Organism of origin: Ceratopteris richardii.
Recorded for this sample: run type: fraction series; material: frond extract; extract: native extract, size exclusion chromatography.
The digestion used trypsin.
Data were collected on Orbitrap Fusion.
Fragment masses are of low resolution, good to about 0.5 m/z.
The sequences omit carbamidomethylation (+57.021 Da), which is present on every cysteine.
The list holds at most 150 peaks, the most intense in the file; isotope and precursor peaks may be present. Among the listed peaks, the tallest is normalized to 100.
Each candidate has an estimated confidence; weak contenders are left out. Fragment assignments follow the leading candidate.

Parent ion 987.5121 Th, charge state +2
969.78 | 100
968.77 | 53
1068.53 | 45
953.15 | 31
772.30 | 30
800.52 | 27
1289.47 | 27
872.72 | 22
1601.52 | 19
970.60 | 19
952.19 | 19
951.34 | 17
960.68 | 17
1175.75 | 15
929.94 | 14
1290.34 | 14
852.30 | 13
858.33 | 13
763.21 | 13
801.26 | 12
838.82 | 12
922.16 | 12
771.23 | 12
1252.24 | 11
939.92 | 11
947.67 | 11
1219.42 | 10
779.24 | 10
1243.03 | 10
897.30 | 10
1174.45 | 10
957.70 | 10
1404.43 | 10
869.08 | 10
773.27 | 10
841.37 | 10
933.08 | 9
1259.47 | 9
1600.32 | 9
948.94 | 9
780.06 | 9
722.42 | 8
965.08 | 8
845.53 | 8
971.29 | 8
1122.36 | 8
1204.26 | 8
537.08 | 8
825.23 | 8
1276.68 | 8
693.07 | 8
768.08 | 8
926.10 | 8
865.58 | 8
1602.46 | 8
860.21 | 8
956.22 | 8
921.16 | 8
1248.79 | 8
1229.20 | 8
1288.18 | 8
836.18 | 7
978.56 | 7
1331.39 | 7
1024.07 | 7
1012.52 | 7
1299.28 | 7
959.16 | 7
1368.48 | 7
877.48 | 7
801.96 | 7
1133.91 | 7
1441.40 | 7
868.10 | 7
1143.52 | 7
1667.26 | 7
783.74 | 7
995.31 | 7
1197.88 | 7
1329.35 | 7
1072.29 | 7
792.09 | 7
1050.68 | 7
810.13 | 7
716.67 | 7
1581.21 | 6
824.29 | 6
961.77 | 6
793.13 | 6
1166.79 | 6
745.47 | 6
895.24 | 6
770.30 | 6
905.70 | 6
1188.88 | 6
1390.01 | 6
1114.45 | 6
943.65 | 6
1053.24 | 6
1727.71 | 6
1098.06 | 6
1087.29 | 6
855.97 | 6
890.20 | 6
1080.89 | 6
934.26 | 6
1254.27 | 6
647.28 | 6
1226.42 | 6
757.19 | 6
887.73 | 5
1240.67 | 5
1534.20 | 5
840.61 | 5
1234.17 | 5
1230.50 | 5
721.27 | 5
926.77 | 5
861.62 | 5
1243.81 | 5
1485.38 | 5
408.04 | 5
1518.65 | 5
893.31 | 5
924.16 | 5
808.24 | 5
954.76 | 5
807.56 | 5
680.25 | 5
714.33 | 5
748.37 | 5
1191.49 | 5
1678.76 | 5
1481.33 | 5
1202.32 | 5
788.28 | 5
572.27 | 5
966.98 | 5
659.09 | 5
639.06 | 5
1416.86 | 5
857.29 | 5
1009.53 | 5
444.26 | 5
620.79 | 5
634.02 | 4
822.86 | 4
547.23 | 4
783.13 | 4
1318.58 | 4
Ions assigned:
mz,ion
444.26,y4+
860.21,y8+
1174.45,y12+
1289.47,y13+
1404.43,y14+
1114.45,b11+
1601.52,b16+
1012.52,y10-H2O+
869.08,b8-H2O+
772.30,a7+
1290.34,y13+ M+1
1602.46,b16+ M+1
Ranking: {"YPLPVDDSGAVDVTTAVVR": "90%"}
Modifications: none
Precursor error: -0.5 ppm
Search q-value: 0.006
Protein match: Tyrosinase copper-binding domain-containing protein (KP509_03G064800, A0A8T2V7L2)
Protein positions: 34-52
Residues the ladder does not order: Y1-V5, S8-V11, D12-T15, V17-R19